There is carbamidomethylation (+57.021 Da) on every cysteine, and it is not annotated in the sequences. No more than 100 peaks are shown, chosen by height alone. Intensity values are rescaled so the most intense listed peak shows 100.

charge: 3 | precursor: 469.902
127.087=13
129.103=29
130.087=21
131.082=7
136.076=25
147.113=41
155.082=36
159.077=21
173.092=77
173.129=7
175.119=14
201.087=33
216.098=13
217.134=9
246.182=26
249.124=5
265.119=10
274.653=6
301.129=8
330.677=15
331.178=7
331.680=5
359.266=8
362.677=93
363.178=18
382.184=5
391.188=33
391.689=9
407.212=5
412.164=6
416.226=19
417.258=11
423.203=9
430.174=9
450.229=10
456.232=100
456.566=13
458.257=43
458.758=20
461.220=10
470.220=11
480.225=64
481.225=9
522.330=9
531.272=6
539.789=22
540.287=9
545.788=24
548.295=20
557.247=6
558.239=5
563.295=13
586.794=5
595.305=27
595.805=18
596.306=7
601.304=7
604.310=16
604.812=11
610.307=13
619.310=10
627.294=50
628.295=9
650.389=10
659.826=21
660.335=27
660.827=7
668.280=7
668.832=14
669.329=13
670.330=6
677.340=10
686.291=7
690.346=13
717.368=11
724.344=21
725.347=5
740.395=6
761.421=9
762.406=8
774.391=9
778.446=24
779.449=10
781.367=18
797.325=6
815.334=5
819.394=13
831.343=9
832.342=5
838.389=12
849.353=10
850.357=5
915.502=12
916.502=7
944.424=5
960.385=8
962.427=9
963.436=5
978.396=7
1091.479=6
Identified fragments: 147.113 -> y1 +K | 246.182 -> y2 +V | 359.266 -> y3 +L | 522.330 -> y4 +Y | 650.389 -> y5 +Q | 778.446 -> y6 +Q | 915.502 -> y7 +H | 458.257 -> y7++ | 539.789 -> y8++ +Y | 604.310 -> y9++ +E | 668.832 -> y10++ +E | 201.087 -> b2 +AE | 129.103 -> y1-H2O | 130.087 -> y1-NH3 | 761.421 -> y6-NH3 | 531.272 -> y8-NH3++ | 595.305 -> y9-H2O++ | 659.826 -> y10-H2O++ | 173.092 -> a2 | 412.164 -> internal-EYH-H2O | 430.174 -> internal-EYH | 557.247 -> internal-YHQQ | 136.076 -> imm(Y) | 458.758 -> y7++ iso1 | 540.287 -> y8++ iso1 | 595.805 -> y9-H2O++ iso1 | 596.306 -> y9-H2O++ iso2 | 604.812 -> y9++ iso1 | 669.329 -> y10++ iso1 | 779.449 -> y6 iso1 | 916.502 -> y7 iso1
Putative IDs:
1. AEEYHQQYLVK (0.99)
PTMs: none | Chemical formula: C64H94N16O20 | Monoisotopic mass: 1406.6830 Da | Cleavages seen: 10 of 10 | Taxon: Arabidopsis thaliana | Stretches of unproven order: none
Probable co-eluting peptide: TGGPFGTM[Oxidation]R [z=2] - 159.077 -> b2 | 175.119 -> y1 | 216.098 -> b3 | 423.203 -> y3 | 480.225 -> y4 | 627.294 -> y5 | 724.344 -> y6 | 781.367 -> y7 | 838.389 -> y8

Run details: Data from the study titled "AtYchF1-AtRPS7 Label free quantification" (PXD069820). Material from Arabidopsis thaliana was analysed. Conditions of this sample: material: whole seedlings; time: 11 days old. The proteins underwent trypsin digestion. Instrument: Orbitrap Fusion Lumos, HCD.